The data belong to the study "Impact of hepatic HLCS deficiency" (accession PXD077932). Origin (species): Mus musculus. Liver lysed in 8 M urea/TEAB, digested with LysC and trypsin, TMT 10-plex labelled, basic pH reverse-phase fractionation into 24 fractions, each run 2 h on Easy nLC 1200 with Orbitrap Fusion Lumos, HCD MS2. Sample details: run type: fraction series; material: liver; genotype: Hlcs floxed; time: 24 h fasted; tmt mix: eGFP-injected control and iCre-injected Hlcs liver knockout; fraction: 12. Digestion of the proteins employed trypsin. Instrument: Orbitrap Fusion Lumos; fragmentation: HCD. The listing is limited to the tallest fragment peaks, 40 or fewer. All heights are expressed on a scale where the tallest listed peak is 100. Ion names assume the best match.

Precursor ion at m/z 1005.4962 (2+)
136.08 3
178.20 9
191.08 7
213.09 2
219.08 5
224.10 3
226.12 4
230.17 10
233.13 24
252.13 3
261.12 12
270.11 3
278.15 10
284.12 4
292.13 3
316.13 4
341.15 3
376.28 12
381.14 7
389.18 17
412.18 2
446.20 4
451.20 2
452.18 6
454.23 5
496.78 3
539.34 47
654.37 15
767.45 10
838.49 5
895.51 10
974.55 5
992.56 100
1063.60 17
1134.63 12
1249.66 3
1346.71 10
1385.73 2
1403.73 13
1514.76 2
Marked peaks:
y1 +K(tmt): 376.28
y2 +Y: 539.34
y3 +D: 654.37
y4 +L: 767.45
y5 +A: 838.49
y6 +G: 895.51
y7 +P: 992.56
y8 +A: 1063.60
y9 +A: 1134.63
y10 +D: 1249.66
y11 +P: 1346.71
y12 +G: 1403.73
b2 +M(ox)A: 219.08
b3 +P: 316.13
y7-H2O: 974.55
y12-H2O: 1385.73
y13-NH3: 1514.76
b3-CH4SO: 252.13
a2: 191.08
int PD: 213.09
int APG: 226.12
int PY-CO: 233.13
int PY: 261.12
int GPD: 270.11
int PDA: 284.12
int YQ: 292.13
int GPDA: 341.15
int PYQ: 389.18
int PYQG: 446.20
int PGALD: 454.23
imm(Y): 136.08
tag ion: 230.17
Match: M(ox)APYQGPDAAPGALDYK(tmt)
Confidence: almost certain
Other possibilities: none
PTMs: oxidation on M1 and a TMT 6/10/11-plex tag on K17; Formula: C87[13C]4H137N20[15N]O28S; Calculated mass: 2008.9767 Da; Matched intensity: 90%; Taxon: Mus musculus